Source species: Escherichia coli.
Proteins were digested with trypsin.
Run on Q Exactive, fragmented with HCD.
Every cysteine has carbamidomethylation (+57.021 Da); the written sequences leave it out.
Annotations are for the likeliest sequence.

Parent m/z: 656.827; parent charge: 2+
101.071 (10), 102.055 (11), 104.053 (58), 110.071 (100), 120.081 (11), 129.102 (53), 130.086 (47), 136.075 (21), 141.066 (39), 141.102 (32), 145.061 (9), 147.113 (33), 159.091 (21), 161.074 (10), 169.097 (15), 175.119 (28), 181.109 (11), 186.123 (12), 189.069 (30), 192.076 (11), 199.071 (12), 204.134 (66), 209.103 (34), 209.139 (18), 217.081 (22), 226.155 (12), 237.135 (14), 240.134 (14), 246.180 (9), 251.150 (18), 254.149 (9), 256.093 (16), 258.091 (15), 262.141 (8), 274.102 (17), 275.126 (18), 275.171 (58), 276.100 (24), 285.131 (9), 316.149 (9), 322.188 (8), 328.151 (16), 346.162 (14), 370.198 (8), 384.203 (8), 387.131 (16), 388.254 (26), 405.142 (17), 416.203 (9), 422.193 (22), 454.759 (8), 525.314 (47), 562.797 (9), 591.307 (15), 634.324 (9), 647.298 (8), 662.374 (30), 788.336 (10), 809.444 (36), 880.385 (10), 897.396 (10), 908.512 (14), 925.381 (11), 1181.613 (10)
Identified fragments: no assignments
Interpretation: unassigned
Precursor neutral mass: 1311.639 Da